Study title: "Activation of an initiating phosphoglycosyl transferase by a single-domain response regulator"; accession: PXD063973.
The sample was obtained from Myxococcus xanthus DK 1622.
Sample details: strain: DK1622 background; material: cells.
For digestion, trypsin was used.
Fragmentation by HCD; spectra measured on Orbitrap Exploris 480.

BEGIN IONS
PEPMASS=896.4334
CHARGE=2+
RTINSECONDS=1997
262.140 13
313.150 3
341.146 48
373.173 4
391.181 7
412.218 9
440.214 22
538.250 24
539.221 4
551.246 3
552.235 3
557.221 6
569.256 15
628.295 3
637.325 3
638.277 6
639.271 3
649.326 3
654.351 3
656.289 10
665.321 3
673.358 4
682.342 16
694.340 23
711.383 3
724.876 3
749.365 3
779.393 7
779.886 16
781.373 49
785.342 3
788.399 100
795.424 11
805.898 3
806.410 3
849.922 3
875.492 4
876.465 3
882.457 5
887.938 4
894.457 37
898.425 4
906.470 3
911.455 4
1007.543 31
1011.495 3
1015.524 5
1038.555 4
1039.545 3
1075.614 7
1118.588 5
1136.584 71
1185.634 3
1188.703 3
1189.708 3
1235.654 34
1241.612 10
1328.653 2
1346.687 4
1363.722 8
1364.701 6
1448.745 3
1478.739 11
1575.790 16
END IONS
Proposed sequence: SEPDQVELLSGVFEDK [low, 50%]; alternatively SEPDQVEILSGVFEDK [low, 50%]
I/L variants: identical fragment masses.
Annotated peaks for the leading candidate:
262.140,y2+
341.146,internal PDQ
373.173,y3-H2O+
391.181,y3+
440.214,internal PDQV
538.250,y4+
557.221,b5+
569.256,internal PDQVE
628.295,a6+
637.325,y5+
638.277,b6-H2O+
656.289,b6+
673.358,y12-H2O++
682.342,internal PDQVEL
694.340,y6+
779.393,y14-H2O++
779.886,y14-NH3++
781.373,y7+
788.399,y14++
894.457,y8+
1007.543,y9+
1011.495,b9+
1136.584,y10+
1235.654,y11+
1346.687,y12-NH3+
1363.722,y12+
1478.739,y13+
1575.790,y14+